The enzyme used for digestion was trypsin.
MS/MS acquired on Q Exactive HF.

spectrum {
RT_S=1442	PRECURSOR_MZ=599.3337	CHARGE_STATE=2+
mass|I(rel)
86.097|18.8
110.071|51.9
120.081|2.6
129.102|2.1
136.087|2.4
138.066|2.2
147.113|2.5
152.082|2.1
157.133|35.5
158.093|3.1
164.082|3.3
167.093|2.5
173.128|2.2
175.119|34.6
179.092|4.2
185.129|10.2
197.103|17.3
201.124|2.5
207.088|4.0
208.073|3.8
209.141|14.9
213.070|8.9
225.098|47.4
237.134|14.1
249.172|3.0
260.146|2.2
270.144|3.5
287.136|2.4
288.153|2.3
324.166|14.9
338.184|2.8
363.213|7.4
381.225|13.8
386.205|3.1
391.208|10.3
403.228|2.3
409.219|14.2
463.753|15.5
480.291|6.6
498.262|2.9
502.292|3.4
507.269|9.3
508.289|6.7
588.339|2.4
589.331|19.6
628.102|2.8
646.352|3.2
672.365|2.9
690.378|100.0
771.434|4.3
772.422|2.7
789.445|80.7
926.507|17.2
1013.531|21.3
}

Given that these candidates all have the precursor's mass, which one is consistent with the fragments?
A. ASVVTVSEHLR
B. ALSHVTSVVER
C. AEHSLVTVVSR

B. Matched fragment ions of the b and y series: 1 for A, 13 for B and 1 for C.

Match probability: 99%
Explained peaks:
86.097 imm L/I
110.071 imm H
157.133 a(2)+
158.093 y(1)-NH3+
173.128 internal-LS-CO
175.119 y(1)+
185.129 b(2)+
197.103 internal-SH-CO
201.124 internal-LS
207.088 internal-SH-H2O
209.141 internal-HV-CO
225.098 internal-SH
237.134 internal-HV
270.144 internal-VTS-H2O
287.136 y(2)-NH3+
288.153 internal-VTS
324.166 internal-SHV
338.184 internal-LSH
381.225 a(4)+
386.205 y(3)-NH3+
391.208 b(4)-H2O+
403.228 y(3)+
409.219 b(4)+
463.753 y(8)++
480.291 a(5)+
498.262 y(9)-H2O++
502.292 y(4)+
507.269 y(9)++
508.289 b(5)+
589.331 y(5)+
672.365 y(6)-H2O+
690.378 y(6)+
771.434 y(7)-H2O+
772.422 y(7)-NH3+
789.445 y(7)+
926.507 y(8)+
1013.531 y(9)+